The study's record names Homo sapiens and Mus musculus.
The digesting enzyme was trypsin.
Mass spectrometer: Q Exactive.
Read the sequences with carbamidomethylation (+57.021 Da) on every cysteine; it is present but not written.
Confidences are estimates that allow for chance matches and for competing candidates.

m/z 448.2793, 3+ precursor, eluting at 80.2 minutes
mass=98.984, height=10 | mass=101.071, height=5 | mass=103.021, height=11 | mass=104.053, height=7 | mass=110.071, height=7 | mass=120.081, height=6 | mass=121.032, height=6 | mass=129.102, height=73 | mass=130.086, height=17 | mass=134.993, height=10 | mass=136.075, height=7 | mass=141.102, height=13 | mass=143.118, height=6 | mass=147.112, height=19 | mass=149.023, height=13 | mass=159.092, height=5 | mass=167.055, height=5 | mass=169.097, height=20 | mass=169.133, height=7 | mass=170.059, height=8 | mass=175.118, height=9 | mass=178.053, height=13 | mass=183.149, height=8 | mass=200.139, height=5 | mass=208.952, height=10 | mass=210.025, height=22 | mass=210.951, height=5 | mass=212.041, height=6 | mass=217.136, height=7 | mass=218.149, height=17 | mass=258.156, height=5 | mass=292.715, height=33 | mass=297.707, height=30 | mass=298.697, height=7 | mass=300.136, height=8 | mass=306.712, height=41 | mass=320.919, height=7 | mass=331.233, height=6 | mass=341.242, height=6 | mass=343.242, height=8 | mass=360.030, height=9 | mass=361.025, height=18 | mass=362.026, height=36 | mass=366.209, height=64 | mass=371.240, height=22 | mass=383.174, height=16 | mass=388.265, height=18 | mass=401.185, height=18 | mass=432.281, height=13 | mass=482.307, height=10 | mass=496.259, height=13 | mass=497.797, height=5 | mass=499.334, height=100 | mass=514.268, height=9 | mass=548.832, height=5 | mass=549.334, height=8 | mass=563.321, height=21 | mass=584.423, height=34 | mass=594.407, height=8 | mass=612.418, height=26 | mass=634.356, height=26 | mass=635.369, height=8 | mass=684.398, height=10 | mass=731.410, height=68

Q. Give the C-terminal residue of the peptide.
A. Lysine, i.e. K.

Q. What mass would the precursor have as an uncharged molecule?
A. By the relation M = (m/z − 1.00728) × 3, M is 1341.816 Da.

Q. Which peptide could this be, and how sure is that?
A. RTLKIPAMTIAK
Assignment confidence: 0.99

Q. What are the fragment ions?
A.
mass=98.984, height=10 n/a | mass=101.071, height=5 n/a | mass=103.021, height=11 n/a | mass=104.053, height=7 imm(M) | mass=110.071, height=7 n/a | mass=120.081, height=6 n/a | mass=121.032, height=6 n/a | mass=129.102, height=73 y1-H2O | mass=130.086, height=17 y1-NH3 | mass=134.993, height=10 n/a | mass=136.075, height=7 n/a | mass=141.102, height=13 internal-PA-CO | mass=143.118, height=6 n/a | mass=147.112, height=19 y1 | mass=149.023, height=13 n/a | mass=159.092, height=5 n/a | mass=167.055, height=5 n/a | mass=169.097, height=20 internal-PA | mass=169.133, height=7 n/a | mass=170.059, height=8 n/a | mass=175.118, height=9 n/a | mass=178.053, height=13 n/a | mass=183.149, height=8 n/a | mass=200.139, height=5 y2-H2O | mass=208.952, height=10 n/a | mass=210.025, height=22 n/a | mass=210.951, height=5 n/a | mass=212.041, height=6 n/a | mass=217.136, height=7 n/a | mass=218.149, height=17 y2 | mass=258.156, height=5 b2 | mass=292.715, height=33 n/a | mass=297.707, height=30 b5-H2O²⁺ | mass=298.697, height=7 n/a | mass=300.136, height=8 internal-PAM | mass=306.712, height=41 b5²⁺ | mass=320.919, height=7 n/a | mass=331.233, height=6 y3 | mass=341.242, height=6 n/a | mass=343.242, height=8 a3 | mass=360.030, height=9 n/a | mass=361.025, height=18 n/a | mass=362.026, height=36 n/a | mass=366.209, height=64 y7²⁺ | mass=371.240, height=22 b3 | mass=383.174, height=16 n/a | mass=388.265, height=18 n/a | mass=401.185, height=18 internal-PAMT | mass=432.281, height=13 y4 | mass=482.307, height=10 b4-NH3 | mass=496.259, height=13 n/a | mass=497.797, height=5 b9-H2O²⁺ | mass=499.334, height=100 b4 | mass=514.268, height=9 internal-PAMTI | mass=548.832, height=5 n/a | mass=549.334, height=8 n/a | mass=563.321, height=21 y5 | mass=584.423, height=34 a5 | mass=594.407, height=8 b5-H2O | mass=612.418, height=26 b5 | mass=634.356, height=26 y6 | mass=635.369, height=8 n/a | mass=684.398, height=10 n/a | mass=731.410, height=68 y7

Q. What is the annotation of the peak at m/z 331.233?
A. The peak at m/z 331.233 is assigned to y3, which represents the last 3 residues (IAK), charge 1+.